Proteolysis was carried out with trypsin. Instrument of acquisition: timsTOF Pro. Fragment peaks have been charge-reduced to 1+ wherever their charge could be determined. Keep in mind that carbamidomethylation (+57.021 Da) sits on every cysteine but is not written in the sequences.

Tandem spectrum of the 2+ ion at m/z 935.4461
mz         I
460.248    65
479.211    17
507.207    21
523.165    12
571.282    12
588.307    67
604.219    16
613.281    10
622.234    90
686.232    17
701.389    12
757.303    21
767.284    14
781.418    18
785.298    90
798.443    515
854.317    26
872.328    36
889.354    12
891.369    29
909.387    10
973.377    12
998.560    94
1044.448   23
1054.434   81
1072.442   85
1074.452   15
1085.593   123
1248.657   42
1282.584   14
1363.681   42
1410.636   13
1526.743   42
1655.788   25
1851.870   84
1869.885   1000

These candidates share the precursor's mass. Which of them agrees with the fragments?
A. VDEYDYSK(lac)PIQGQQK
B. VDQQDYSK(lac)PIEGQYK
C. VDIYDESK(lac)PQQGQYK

Chosen: A (VDEYDYSK(lac)PIQGQQK). The b and y ion matches total 17 for A, 1 for B and 1 for C.

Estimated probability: 90%
Assignments:
460.248,y4
479.211,a4
507.207,b4
523.165,int(DEYD)
571.282,y5-17
588.307,y5
604.219,b5-18
622.234,b5
701.389,y6
757.303,a6
767.284,b6-18
781.418,y7-17
785.298,b6
798.443,y7
854.317,b7-18
872.328,b7
998.560,y8
1044.448,a8
1054.434,b8-18
1072.442,b8
1085.593,y9
1248.657,y10
1282.584,b10
1363.681,y11
1410.636,b11
1526.743,y12
1655.788,y13
1869.885,precursor